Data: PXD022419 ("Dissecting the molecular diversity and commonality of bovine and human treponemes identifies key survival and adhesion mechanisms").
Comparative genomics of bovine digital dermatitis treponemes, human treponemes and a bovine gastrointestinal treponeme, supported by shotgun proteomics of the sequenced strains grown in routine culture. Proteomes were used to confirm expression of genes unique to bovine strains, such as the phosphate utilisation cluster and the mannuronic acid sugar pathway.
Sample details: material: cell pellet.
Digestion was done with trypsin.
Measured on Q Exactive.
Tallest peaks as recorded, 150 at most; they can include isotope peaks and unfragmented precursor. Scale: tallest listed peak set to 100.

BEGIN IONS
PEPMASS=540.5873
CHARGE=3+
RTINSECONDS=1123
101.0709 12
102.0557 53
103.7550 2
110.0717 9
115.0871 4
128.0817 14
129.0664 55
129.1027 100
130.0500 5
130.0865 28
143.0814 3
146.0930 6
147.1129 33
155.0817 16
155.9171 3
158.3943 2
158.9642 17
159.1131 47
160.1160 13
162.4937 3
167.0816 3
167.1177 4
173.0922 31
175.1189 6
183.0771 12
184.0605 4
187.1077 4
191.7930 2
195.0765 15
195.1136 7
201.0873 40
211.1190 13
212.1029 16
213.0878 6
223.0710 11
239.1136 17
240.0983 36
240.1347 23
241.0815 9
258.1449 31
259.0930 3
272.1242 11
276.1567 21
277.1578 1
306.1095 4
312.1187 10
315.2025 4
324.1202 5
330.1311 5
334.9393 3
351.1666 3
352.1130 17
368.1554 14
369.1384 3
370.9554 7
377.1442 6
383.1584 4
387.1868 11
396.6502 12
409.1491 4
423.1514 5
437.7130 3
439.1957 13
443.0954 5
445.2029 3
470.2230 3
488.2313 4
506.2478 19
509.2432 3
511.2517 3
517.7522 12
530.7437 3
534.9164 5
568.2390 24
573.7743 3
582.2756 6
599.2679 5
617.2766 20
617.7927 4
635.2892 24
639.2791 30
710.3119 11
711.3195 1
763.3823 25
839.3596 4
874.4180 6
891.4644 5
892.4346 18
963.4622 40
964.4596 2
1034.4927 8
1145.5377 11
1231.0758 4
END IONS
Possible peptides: {"QQEAEAAEKETEEK": "near certain"}
Modifications: none | Error: +4.8 ppm | Explained intensity: 66% | Bonds covered: 10 of 13
Labelled peaks:
a1 101.0709
E immonium 102.0557
internal AA-CO 115.0871
y1-H2O 129.1027
y1-NH3 130.0865
internal AA 143.0814
y1 147.1129
internal EA-CO 173.0922
internal EA-H2O 183.0771
internal EA 201.0873
b2-H2O 239.1136
b2-NH3 240.0983
internal EE-H2O 241.0815
y2-H2O 258.1449
internal EE 259.0930
internal AEA 272.1242
y2 276.1567
y2 M+1 277.1578
internal EAE-H2O 312.1187
internal EAE 330.1311
b3-H2O 368.1554
b3-NH3 369.1384
y3-H2O 387.1868
y7-H2O^2+ 437.7130
b4-H2O 439.1957
y4-H2O 488.2313
y4 506.2478
y9-NH3^2+ 509.2432
y9^2+ 517.7522
prec-NH3^3+ 534.9164
b5-H2O 568.2390
y10^2+ 582.2756
b11-H2O^2+ 599.2679
y5-H2O 617.2766
y11^2+ 617.7927
y5 635.2892
b6-H2O 639.2791
b7-H2O 710.3119
b7-H2O M+1 711.3195
y6 763.3823
b8-H2O 839.3596
y7-H2O 874.4180
y7 892.4346
y8 963.4622
y8 M+1 964.4596
y9 1034.4927
y10-H2O 1145.5377